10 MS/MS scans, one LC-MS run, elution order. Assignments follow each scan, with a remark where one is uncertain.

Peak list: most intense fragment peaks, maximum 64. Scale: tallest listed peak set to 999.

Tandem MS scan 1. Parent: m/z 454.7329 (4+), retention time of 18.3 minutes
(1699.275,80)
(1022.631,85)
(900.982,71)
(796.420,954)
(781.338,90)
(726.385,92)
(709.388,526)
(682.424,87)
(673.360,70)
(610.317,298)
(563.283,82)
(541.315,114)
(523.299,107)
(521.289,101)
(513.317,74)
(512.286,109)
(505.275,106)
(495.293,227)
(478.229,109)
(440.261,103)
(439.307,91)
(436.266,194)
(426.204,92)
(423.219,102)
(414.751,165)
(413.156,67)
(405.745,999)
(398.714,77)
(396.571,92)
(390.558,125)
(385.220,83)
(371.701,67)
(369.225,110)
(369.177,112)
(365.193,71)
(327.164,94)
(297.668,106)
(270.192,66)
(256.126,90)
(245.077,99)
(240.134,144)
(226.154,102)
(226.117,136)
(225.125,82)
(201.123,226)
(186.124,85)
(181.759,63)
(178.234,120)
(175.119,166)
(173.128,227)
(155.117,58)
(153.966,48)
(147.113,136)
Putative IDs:
#1 RLPSSPASPSPKGT(+79.97)PEK (50%)
#2 RLPSSPASPS(+79.97)PKGTPEK (40%)
Same sequence; the site is what is uncertain.
Protein's organism: Mus musculus
Assignments (best match):
(1699.275,80) [unknown]
(1022.631,85) [unknown]
(900.982,71) [unknown]
(796.420,954) [b8]
(781.338,90) [unknown]
(726.385,92) [unknown]
(709.388,526) [b7]
(682.424,87) [unknown]
(673.360,70) [b14-H3PO4 2+]
(610.317,298) [unknown]
(563.283,82) [unknown]
(541.315,114) [b5]
(523.299,107) [b5-H2O]
(521.289,101) [unknown]
(513.317,74) [unknown]
(512.286,109) [unknown]
(505.275,106) [y10-H3PO4 2+]
(495.293,227) [unknown]
(478.229,109) [unknown]
(440.261,103) [unknown]
(439.307,91) [unknown]
(436.266,194) [b4-H2O]
(426.204,92) [unknown]
(423.219,102) [unknown]
(414.751,165) [unknown]
(413.156,67) [unknown]
(405.745,999) [unknown]
(398.714,77) [b8 2+]
(396.571,92) [unknown]
(390.558,125) [unknown]
(385.220,83) [unknown]
(371.701,67) [unknown]
(369.225,110) [unknown]
(369.177,112) [unknown]
(365.193,71) [unknown]
(327.164,94) [unknown]
(297.668,106) [unknown]
(270.192,66) [b2]
(256.126,90) [int SPA]
(245.077,99) [unknown]
(240.134,144) [unknown]
(226.154,102) [unknown]
(226.117,136) [unknown]
(225.125,82) [unknown]
(201.123,226) [unknown]
(186.124,85) [unknown]
(181.759,63) [unknown]
(178.234,120) [unknown]
(175.119,166) [b3-H2O 2+]
(173.128,227) [unknown]
(155.117,58) [unknown]
(153.966,48) [unknown]
(147.113,136) [y1]

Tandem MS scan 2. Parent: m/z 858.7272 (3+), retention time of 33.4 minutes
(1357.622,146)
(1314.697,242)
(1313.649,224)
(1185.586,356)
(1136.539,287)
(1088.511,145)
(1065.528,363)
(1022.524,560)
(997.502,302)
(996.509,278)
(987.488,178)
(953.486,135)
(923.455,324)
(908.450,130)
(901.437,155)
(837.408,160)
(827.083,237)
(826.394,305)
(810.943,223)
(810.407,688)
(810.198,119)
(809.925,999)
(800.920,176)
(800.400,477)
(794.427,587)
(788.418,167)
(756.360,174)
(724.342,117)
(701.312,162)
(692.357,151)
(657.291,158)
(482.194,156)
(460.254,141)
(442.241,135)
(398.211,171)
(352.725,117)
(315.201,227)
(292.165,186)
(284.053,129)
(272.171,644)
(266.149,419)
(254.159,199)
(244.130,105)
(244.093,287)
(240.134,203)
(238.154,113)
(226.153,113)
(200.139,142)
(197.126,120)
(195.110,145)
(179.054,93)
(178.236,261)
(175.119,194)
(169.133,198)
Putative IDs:
#1 AKTDHGAEIVYKS(+79.97)PVVSGDTS(+79.97)PR (65%)
#2 AKTDHGAEIVYKS(+79.97)PVVS(+79.97)GDTSPR (30%)
Same sequence; the site is what is uncertain.
Protein's organism: Mus musculus
Assignments (best match):
(1357.622,146) [unknown]
(1314.697,242) [unknown]
(1313.649,224) [unknown]
(1185.586,356) [b11]
(1136.539,287) [unknown]
(1088.511,145) [y20-H3PO4 2+]
(1065.528,363) [unknown]
(1022.524,560) [b10]
(997.502,302) [unknown]
(996.509,278) [y10-H3PO4]
(987.488,178) [unknown]
(953.486,135) [unknown]
(923.455,324) [b9]
(908.450,130) [unknown]
(901.437,155) [unknown]
(837.408,160) [unknown]
(827.083,237) [unknown]
(826.394,305) [unknown]
(810.943,223) [unknown]
(810.407,688) [unknown]
(810.198,119) [unknown]
(809.925,999) [unknown]
(800.920,176) [unknown]
(800.400,477) [unknown]
(794.427,587) [unknown]
(788.418,167) [unknown]
(756.360,174) [unknown]
(724.342,117) [unknown]
(701.312,162) [unknown]
(692.357,151) [unknown]
(657.291,158) [unknown]
(482.194,156) [unknown]
(460.254,141) [unknown]
(442.241,135) [y4-H3PO4]
(398.211,171) [unknown]
(352.725,117) [unknown]
(315.201,227) [unknown]
(292.165,186) [unknown]
(284.053,129) [unknown]
(272.171,644) [y2]
(266.149,419) [unknown]
(254.159,199) [y2-H2O]
(244.130,105) [int VSG]
(244.093,287) [unknown]
(240.134,203) [unknown]
(238.154,113) [unknown]
(226.153,113) [unknown]
(200.139,142) [b2]
(197.126,120) [unknown]
(195.110,145) [unknown]
(179.054,93) [unknown]
(178.236,261) [unknown]
(175.119,194) [y1]
(169.133,198) [unknown]

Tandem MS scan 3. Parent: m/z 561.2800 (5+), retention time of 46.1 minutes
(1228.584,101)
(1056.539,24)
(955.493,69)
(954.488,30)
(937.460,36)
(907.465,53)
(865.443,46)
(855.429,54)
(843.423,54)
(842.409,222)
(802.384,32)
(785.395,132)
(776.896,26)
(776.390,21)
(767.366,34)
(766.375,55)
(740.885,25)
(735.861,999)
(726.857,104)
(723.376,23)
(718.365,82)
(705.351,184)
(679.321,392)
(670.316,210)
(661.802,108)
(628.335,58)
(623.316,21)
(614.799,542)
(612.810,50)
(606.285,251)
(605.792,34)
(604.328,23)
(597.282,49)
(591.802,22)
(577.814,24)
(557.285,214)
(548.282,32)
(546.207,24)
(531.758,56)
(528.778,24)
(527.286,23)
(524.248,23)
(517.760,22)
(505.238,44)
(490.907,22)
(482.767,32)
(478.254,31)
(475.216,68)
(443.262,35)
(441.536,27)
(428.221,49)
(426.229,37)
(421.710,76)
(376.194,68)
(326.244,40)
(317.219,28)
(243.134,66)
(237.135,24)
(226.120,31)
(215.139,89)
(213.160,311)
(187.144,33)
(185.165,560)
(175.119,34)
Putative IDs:
#1 RKS(+79.97)SSSVHLMEPQTTVVHNATDGIK (25%)
#2 RKSSS(+79.97)SVHLMEPQTTVVHNATDGIK (25%)
#3 RKSSSS(+79.97)VHLMEPQTTVVHNATDGIK (20%)
#4 RKSS(+79.97)SSVHLMEPQTTVVHNATDGIK (20%)
Same sequence; the site is what is uncertain.
Protein's organism: Mus musculus
Assignments (best match):
(1228.584,101) [unknown]
(1056.539,24) [unknown]
(955.493,69) [unknown]
(954.488,30) [y9]
(937.460,36) [y9-NH3]
(907.465,53) [unknown]
(865.443,46) [unknown]
(855.429,54) [y8]
(843.423,54) [unknown]
(842.409,222) [unknown]
(802.384,32) [unknown]
(785.395,132) [unknown]
(776.896,26) [unknown]
(776.390,21) [unknown]
(767.366,34) [unknown]
(766.375,55) [unknown]
(740.885,25) [y14 2+]
(735.861,999) [unknown]
(726.857,104) [unknown]
(723.376,23) [unknown]
(718.365,82) [y7]
(705.351,184) [unknown]
(679.321,392) [unknown]
(670.316,210) [unknown]
(661.802,108) [b11 2+]
(628.335,58) [y12 2+]
(623.316,21) [unknown]
(614.799,542) [unknown]
(612.810,50) [b11-H3PO4 2+]
(606.285,251) [unknown]
(605.792,34) [unknown]
(604.328,23) [y6]
(597.282,49) [b10 2+]
(591.802,22) [unknown]
(577.814,24) [y11 2+]
(557.285,214) [unknown]
(548.282,32) [b10-H3PO4 2+]
(546.207,24) [unknown]
(531.758,56) [b9 2+]
(528.778,24) [unknown]
(527.286,23) [y10 2+]
(524.248,23) [unknown]
(517.760,22) [unknown]
(505.238,44) [unknown]
(490.907,22) [unknown]
(482.767,32) [b9-H3PO4 2+]
(478.254,31) [unknown]
(475.216,68) [b8 2+]
(443.262,35) [unknown]
(441.536,27) [b11 3+]
(428.221,49) [y8 2+]
(426.229,37) [b8-H3PO4 2+]
(421.710,76) [unknown]
(376.194,68) [unknown]
(326.244,40) [unknown]
(317.219,28) [y3]
(243.134,66) [unknown]
(237.135,24) [unknown]
(226.120,31) [unknown]
(215.139,89) [unknown]
(213.160,311) [unknown]
(187.144,33) [unknown]
(185.165,560) [unknown]
(175.119,34) [unknown]

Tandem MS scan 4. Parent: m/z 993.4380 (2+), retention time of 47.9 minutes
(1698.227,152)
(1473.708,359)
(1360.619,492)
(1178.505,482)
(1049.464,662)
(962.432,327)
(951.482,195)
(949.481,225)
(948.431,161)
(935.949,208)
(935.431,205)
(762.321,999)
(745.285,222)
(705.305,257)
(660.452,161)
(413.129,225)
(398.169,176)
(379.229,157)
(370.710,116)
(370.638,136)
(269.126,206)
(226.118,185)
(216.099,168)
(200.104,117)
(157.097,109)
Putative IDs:
#1 QASQLS(+79.97)LESTVGPC(+57.02)GERS (85%)
Elemental formula: C76H129N24O34PS | Protein's organism: Mus musculus
Assignments:
(1698.227,152) [unknown]
(1473.708,359) [y14-H3PO4]
(1360.619,492) [b13-H2O]
(1178.505,482) [y11]
(1049.464,662) [y10]
(962.432,327) [y9]
(951.482,195) [unknown]
(949.481,225) [unknown]
(948.431,161) [unknown]
(935.949,208) [unknown]
(935.431,205) [unknown]
(762.321,999) [y7]
(745.285,222) [y7-NH3]
(705.305,257) [y6]
(660.452,161) [unknown]
(413.129,225) [unknown]
(398.169,176) [b4-NH3]
(379.229,157) [unknown]
(370.710,116) [unknown]
(370.638,136) [unknown]
(269.126,206) [b3-H2O]
(226.118,185) [unknown]
(216.099,168) [int SQ]
(200.104,117) [b2]
(157.097,109) [int VG]

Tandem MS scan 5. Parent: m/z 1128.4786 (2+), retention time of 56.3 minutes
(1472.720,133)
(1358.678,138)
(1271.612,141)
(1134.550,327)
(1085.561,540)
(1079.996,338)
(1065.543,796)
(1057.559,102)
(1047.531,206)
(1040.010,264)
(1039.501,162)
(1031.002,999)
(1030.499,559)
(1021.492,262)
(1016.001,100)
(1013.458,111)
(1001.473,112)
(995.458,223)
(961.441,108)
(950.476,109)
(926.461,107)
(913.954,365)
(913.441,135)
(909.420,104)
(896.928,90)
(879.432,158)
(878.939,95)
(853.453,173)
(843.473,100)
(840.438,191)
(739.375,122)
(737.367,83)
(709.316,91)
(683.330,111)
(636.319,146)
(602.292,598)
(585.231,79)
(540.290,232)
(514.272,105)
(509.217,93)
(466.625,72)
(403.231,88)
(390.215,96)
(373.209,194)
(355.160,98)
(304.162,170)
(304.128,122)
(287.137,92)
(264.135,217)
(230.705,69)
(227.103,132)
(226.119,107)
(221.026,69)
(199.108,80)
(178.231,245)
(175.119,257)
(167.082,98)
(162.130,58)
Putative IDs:
#1 SFS(+79.97)LGDLSHS(+79.97)PQTAQHVER (65%)
#2 S(+79.97)FSLGDLSHS(+79.97)PQTAQHVER (35%)
Same sequence; the site is what is uncertain.
Protein's organism: Mus musculus
Assignments (best match):
(1472.720,133) [unknown]
(1358.678,138) [unknown]
(1271.612,141) [y11-H3PO4]
(1134.550,327) [unknown]
(1085.561,540) [unknown]
(1079.996,338) [unknown]
(1065.543,796) [y9]
(1057.559,102) [unknown]
(1047.531,206) [y9-H2O]
(1040.010,264) [unknown]
(1039.501,162) [unknown]
(1031.002,999) [unknown]
(1030.499,559) [unknown]
(1021.492,262) [unknown]
(1016.001,100) [unknown]
(1013.458,111) [unknown]
(1001.473,112) [unknown]
(995.458,223) [unknown]
(961.441,108) [unknown]
(950.476,109) [y8-H2O]
(926.461,107) [unknown]
(913.954,365) [unknown]
(913.441,135) [unknown]
(909.420,104) [unknown]
(896.928,90) [unknown]
(879.432,158) [unknown]
(878.939,95) [y16-H3PO4 2+]
(853.453,173) [unknown]
(843.473,100) [unknown]
(840.438,191) [y7]
(739.375,122) [y6]
(737.367,83) [unknown]
(709.316,91) [unknown]
(683.330,111) [unknown]
(636.319,146) [y11-H3PO4 2+]
(602.292,598) [unknown]
(585.231,79) [unknown]
(540.290,232) [y4]
(514.272,105) [unknown]
(509.217,93) [unknown]
(466.625,72) [unknown]
(403.231,88) [y3]
(390.215,96) [unknown]
(373.209,194) [unknown]
(355.160,98) [unknown]
(304.162,170) [y2]
(304.128,122) [b3-H3PO4]
(287.137,92) [y2-NH3]
(264.135,217) [unknown]
(230.705,69) [unknown]
(227.103,132) [unknown]
(226.119,107) [unknown]
(221.026,69) [unknown]
(199.108,80) [unknown]
(178.231,245) [unknown]
(175.119,257) [y1]
(167.082,98) [unknown]
(162.130,58) [unknown]

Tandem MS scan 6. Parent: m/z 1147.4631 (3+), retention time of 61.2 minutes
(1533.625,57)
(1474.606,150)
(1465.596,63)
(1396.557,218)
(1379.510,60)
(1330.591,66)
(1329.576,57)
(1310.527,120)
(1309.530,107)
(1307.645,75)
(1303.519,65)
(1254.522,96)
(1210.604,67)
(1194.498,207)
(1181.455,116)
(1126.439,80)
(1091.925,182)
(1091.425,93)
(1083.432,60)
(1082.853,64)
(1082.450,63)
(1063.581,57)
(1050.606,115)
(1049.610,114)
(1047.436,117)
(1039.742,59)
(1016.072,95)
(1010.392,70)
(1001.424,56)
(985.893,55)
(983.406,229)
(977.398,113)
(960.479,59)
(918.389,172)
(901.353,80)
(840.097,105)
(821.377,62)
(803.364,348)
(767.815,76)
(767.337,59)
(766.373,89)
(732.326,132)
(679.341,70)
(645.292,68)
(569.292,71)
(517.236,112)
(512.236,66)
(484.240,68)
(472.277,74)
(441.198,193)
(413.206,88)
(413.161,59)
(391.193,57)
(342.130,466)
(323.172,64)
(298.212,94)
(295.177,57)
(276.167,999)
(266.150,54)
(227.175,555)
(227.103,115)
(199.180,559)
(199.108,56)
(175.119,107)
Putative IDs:
#1 LLAPEDVKQS(+79.97)PDEFC(+57.02)HSDFEDASQGS(+79.97)DTR (95%)
Elemental formula: C137H208N38O60P2S | Protein's organism: Mus musculus
Assignments:
(1533.625,57) [y14-H3PO4]
(1474.606,150) [unknown]
(1465.596,63) [unknown]
(1396.557,218) [y13-H3PO4]
(1379.510,60) [unknown]
(1330.591,66) [unknown]
(1329.576,57) [unknown]
(1310.527,120) [y12-H3PO4 iso1]
(1309.530,107) [y12-H3PO4]
(1307.645,75) [unknown]
(1303.519,65) [unknown]
(1254.522,96) [unknown]
(1210.604,67) [unknown]
(1194.498,207) [y11-H3PO4]
(1181.455,116) [unknown]
(1126.439,80) [unknown]
(1091.925,182) [y19-H3PO4 2+ iso1]
(1091.425,93) [y19-H3PO4 2+]
(1083.432,60) [unknown]
(1082.853,64) [unknown]
(1082.450,63) [unknown]
(1063.581,57) [b10-H3PO4]
(1050.606,115) [unknown]
(1049.610,114) [unknown]
(1047.436,117) [y10-H3PO4]
(1039.742,59) [unknown]
(1016.072,95) [unknown]
(1010.392,70) [unknown]
(1001.424,56) [unknown]
(985.893,55) [unknown]
(983.406,229) [unknown]
(977.398,113) [unknown]
(960.479,59) [unknown]
(918.389,172) [y9-H3PO4]
(901.353,80) [unknown]
(840.097,105) [unknown]
(821.377,62) [unknown]
(803.364,348) [y8-H3PO4]
(767.815,76) [unknown]
(767.337,59) [unknown]
(766.373,89) [unknown]
(732.326,132) [y7-H3PO4]
(679.341,70) [unknown]
(645.292,68) [y6-H3PO4]
(569.292,71) [int PEDVK]
(517.236,112) [y5-H3PO4]
(512.236,66) [unknown]
(484.240,68) [unknown]
(472.277,74) [unknown]
(441.198,193) [int PEDV]
(413.206,88) [unknown]
(413.161,59) [unknown]
(391.193,57) [y3]
(342.130,466) [int PED]
(323.172,64) [unknown]
(298.212,94) [b3]
(295.177,57) [unknown]
(276.167,999) [y2]
(266.150,54) [unknown]
(227.175,555) [b2]
(227.103,115) [int PE]
(199.180,559) [a2]
(199.108,56) [int PE-CO]
(175.119,107) [y1]

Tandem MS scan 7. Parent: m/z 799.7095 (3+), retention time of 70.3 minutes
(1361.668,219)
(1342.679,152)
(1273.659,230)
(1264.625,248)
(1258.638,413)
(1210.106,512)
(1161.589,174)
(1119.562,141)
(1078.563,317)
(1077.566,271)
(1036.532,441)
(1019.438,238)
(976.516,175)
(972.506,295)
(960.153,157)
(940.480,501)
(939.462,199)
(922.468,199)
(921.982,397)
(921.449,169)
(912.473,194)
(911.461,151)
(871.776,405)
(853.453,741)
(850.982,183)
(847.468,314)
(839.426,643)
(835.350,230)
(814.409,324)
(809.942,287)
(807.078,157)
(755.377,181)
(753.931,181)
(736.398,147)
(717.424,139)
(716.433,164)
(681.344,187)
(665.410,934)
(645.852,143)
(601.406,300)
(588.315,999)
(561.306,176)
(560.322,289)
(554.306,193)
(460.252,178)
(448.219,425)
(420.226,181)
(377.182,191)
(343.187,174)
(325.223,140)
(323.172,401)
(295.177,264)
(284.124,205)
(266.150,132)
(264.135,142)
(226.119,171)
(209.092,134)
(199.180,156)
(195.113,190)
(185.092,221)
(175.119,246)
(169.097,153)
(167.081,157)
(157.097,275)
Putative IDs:
#1 S(+79.97)RQSLNSPSPGETEMDLLVTR (50%)
#2 SRQS(+79.97)LNSPSPGETEMDLLVTR (40%)
#3 SRQSLNS(+79.97)PSPGETEMDLLVTR (10%)
Same sequence; the site is what is uncertain.
Assignments (best match):
(1361.668,219) [unknown]
(1342.679,152) [y12-H2O]
(1273.659,230) [unknown]
(1264.625,248) [unknown]
(1258.638,413) [unknown]
(1210.106,512) [unknown]
(1161.589,174) [unknown]
(1119.562,141) [unknown]
(1078.563,317) [y9 iso1]
(1077.566,271) [y9]
(1036.532,441) [unknown]
(1019.438,238) [b9-H2O]
(976.516,175) [y8]
(972.506,295) [unknown]
(960.153,157) [unknown]
(940.480,501) [unknown]
(939.462,199) [b9-H3PO4]
(922.468,199) [unknown]
(921.982,397) [unknown]
(921.449,169) [y17-NH3 2+]
(912.473,194) [unknown]
(911.461,151) [unknown]
(871.776,405) [unknown]
(853.453,741) [unknown]
(850.982,183) [unknown]
(847.468,314) [y7]
(839.426,643) [unknown]
(835.350,230) [b7-H2O]
(814.409,324) [unknown]
(809.942,287) [unknown]
(807.078,157) [unknown]
(755.377,181) [b7-H3PO4]
(753.931,181) [unknown]
(736.398,147) [unknown]
(717.424,139) [unknown]
(716.433,164) [y6]
(681.344,187) [unknown]
(665.410,934) [unknown]
(645.852,143) [unknown]
(601.406,300) [y5]
(588.315,999) [unknown]
(561.306,176) [unknown]
(560.322,289) [unknown]
(554.306,193) [b5-H3PO4]
(460.252,178) [unknown]
(448.219,425) [unknown]
(420.226,181) [unknown]
(377.182,191) [unknown]
(343.187,174) [unknown]
(325.223,140) [unknown]
(323.172,401) [unknown]
(295.177,264) [unknown]
(284.124,205) [unknown]
(266.150,132) [unknown]
(264.135,142) [unknown]
(226.119,171) [unknown]
(209.092,134) [unknown]
(199.180,156) [unknown]
(195.113,190) [unknown]
(185.092,221) [unknown]
(175.119,246) [y1]
(169.097,153) [unknown]
(167.081,157) [unknown]
(157.097,275) [unknown]

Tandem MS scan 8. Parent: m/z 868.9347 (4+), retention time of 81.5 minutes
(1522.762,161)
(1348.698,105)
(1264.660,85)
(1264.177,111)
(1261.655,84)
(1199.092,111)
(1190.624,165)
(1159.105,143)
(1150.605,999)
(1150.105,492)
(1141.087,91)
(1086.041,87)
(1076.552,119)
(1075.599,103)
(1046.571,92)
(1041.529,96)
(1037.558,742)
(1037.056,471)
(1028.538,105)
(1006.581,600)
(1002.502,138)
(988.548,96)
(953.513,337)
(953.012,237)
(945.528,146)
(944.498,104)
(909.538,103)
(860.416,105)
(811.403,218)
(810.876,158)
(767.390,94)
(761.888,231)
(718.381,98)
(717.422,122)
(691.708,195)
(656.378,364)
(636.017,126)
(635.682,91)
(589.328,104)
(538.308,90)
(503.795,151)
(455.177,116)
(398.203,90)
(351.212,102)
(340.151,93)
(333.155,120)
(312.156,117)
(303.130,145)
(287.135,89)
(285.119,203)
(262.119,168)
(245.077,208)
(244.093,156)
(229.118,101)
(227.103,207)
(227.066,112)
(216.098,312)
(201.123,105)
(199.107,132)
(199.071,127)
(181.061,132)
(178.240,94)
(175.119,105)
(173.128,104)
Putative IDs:
#1 SQSLTNAFNLPEPAPPRPSLS(+79.97)QDEVKAETIR (45%)
#2 SQSLTNAFNLPEPAPPRPS(+79.97)LSQDEVKAETIR (40%)
Same sequence; the site is what is uncertain.
Protein's organism: Mus musculus
Assignments (best match):
(1522.762,161) [unknown]
(1348.698,105) [unknown]
(1264.660,85) [unknown]
(1264.177,111) [unknown]
(1261.655,84) [unknown]
(1199.092,111) [y21 2+]
(1190.624,165) [unknown]
(1159.105,143) [unknown]
(1150.605,999) [y21-H3PO4 2+ iso1]
(1150.105,492) [y21-H3PO4 2+]
(1141.087,91) [unknown]
(1086.041,87) [y19 2+]
(1076.552,119) [b10]
(1075.599,103) [unknown]
(1046.571,92) [unknown]
(1041.529,96) [unknown]
(1037.558,742) [y19-H3PO4 2+ iso1]
(1037.056,471) [y19-H3PO4 2+]
(1028.538,105) [unknown]
(1006.581,600) [unknown]
(1002.502,138) [unknown]
(988.548,96) [y18-H3PO4 2+]
(953.513,337) [y17-H3PO4 2+ iso1]
(953.012,237) [y17-H3PO4 2+]
(945.528,146) [y8]
(944.498,104) [unknown]
(909.538,103) [unknown]
(860.416,105) [unknown]
(811.403,218) [unknown]
(810.876,158) [unknown]
(767.390,94) [y20 3+]
(761.888,231) [unknown]
(718.381,98) [unknown]
(717.422,122) [y6]
(691.708,195) [unknown]
(656.378,364) [unknown]
(636.017,126) [unknown]
(635.682,91) [unknown]
(589.328,104) [y5]
(538.308,90) [unknown]
(503.795,151) [unknown]
(455.177,116) [unknown]
(398.203,90) [b4-H2O]
(351.212,102) [int PPR]
(340.151,93) [unknown]
(333.155,120) [int NAF]
(312.156,117) [unknown]
(303.130,145) [b3]
(287.135,89) [int TNA]
(285.119,203) [b3-H2O]
(262.119,168) [unknown]
(245.077,208) [unknown]
(244.093,156) [unknown]
(229.118,101) [unknown]
(227.103,207) [unknown]
(227.066,112) [unknown]
(216.098,312) [b2]
(201.123,105) [unknown]
(199.107,132) [unknown]
(199.071,127) [b2-NH3]
(181.061,132) [unknown]
(178.240,94) [unknown]
(175.119,105) [y1]
(173.128,104) [unknown]

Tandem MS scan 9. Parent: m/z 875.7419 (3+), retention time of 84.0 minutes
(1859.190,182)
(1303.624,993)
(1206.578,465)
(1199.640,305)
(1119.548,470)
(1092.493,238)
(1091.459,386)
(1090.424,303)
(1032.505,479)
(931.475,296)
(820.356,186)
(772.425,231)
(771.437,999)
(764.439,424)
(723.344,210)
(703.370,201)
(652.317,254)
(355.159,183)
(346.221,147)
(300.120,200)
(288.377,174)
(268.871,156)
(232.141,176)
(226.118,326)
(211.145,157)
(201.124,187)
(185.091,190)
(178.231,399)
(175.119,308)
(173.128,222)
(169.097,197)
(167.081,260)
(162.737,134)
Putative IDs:
#1 DPSMS(+79.97)PLGAATLTPSSTC(+57.02)PSLIEGR (85%)
Elemental formula: C106H178N29O42PS2 | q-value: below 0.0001 | Protein's organism: Mus musculus
Assignments:
(1859.190,182) [unknown]
(1303.624,993) [y12]
(1206.578,465) [y11]
(1199.640,305) [unknown]
(1119.548,470) [y10]
(1092.493,238) [unknown]
(1091.459,386) [unknown]
(1090.424,303) [b11-H2O]
(1032.505,479) [y9]
(931.475,296) [y8]
(820.356,186) [unknown]
(772.425,231) [unknown]
(771.437,999) [y7]
(764.439,424) [unknown]
(723.344,210) [unknown]
(703.370,201) [unknown]
(652.317,254) [y12 2+]
(355.159,183) [unknown]
(346.221,147) [unknown]
(300.120,200) [b3]
(288.377,174) [unknown]
(268.871,156) [unknown]
(232.141,176) [y2]
(226.118,326) [unknown]
(211.145,157) [int PL]
(201.124,187) [int SL]
(185.091,190) [a2]
(178.231,399) [unknown]
(175.119,308) [y1]
(173.128,222) [int SL-CO]
(169.097,197) [unknown]
(167.081,260) [unknown]
(162.737,134) [unknown]

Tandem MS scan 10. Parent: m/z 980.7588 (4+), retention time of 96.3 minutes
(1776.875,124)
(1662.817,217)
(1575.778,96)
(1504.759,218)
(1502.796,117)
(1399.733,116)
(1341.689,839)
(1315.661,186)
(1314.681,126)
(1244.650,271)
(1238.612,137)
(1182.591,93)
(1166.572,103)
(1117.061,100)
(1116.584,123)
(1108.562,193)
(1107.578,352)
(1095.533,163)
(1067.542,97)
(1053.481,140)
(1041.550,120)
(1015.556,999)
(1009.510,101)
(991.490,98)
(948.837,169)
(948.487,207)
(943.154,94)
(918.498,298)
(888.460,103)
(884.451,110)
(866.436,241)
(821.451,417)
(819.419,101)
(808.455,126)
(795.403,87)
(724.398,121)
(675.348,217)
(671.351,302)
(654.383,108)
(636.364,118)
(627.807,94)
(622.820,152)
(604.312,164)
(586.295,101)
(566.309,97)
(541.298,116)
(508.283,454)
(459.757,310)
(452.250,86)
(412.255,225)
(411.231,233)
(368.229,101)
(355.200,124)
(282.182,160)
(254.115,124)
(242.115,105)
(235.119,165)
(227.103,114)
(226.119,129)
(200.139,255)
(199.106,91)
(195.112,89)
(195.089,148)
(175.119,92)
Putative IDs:
#1 TASLPAIPNPFPELTGAAPGS(+79.97)PPSVAPSSLPPPPSQPPAK (35%)
#2 TASLPAIPNPFPELTGAAPGSPPS(+79.97)VAPSSLPPPPSQPPAK (10%)
#3 TASLPAIPNPFPELTGAAPGSPPSVAPS(+79.97)SLPPPPSQPPAK (5%)
#4 TASLPAIPNPFPELTGAAPGSPPSVAPSS(+79.97)LPPPPSQPPAK (5%)
Same sequence; the site is what is uncertain.
Assignments (best match):
(1776.875,124) [unknown]
(1662.817,217) [unknown]
(1575.778,96) [unknown]
(1504.759,218) [unknown]
(1502.796,117) [unknown]
(1399.733,116) [unknown]
(1341.689,839) [unknown]
(1315.661,186) [unknown]
(1314.681,126) [unknown]
(1244.650,271) [unknown]
(1238.612,137) [unknown]
(1182.591,93) [unknown]
(1166.572,103) [unknown]
(1117.061,100) [unknown]
(1116.584,123) [unknown]
(1108.562,193) [unknown]
(1107.578,352) [unknown]
(1095.533,163) [unknown]
(1067.542,97) [unknown]
(1053.481,140) [unknown]
(1041.550,120) [unknown]
(1015.556,999) [y10]
(1009.510,101) [y20 2+]
(991.490,98) [unknown]
(948.837,169) [unknown]
(948.487,207) [unknown]
(943.154,94) [unknown]
(918.498,298) [y9]
(888.460,103) [unknown]
(884.451,110) [unknown]
(866.436,241) [unknown]
(821.451,417) [y8]
(819.419,101) [unknown]
(808.455,126) [unknown]
(795.403,87) [unknown]
(724.398,121) [y7]
(675.348,217) [unknown]
(671.351,302) [unknown]
(654.383,108) [b7]
(636.364,118) [unknown]
(627.807,94) [unknown]
(622.820,152) [unknown]
(604.312,164) [int PPPPSQ]
(586.295,101) [unknown]
(566.309,97) [unknown]
(541.298,116) [b6]
(508.283,454) [y10 2+]
(459.757,310) [y9 2+]
(452.250,86) [b5-H2O]
(412.255,225) [y4]
(411.231,233) [y8 2+]
(368.229,101) [unknown]
(355.200,124) [b4-H2O]
(282.182,160) [int LPA]
(254.115,124) [unknown]
(242.115,105) [b3-H2O]
(235.119,165) [unknown]
(227.103,114) [unknown]
(226.119,129) [int APG]
(200.139,255) [y2-H2O]
(199.106,91) [unknown]
(195.112,89) [unknown]
(195.089,148) [unknown]
(175.119,92) [unknown]

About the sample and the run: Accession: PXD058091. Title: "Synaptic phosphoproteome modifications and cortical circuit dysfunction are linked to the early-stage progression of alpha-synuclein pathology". The origin of the sample is Mus musculus. Recorded for this sample: strain: C57; material: sensorimotor cortex homogenate; treatment: alpha-synuclein preformed fibrils; time: 3 months post-injection; extract: phosphopeptide enrichment (PolyMAC). Cleavage enzyme: trypsin. Peptides were fragmented with HCD and the spectra were recorded on Orbitrap Fusion Lumos.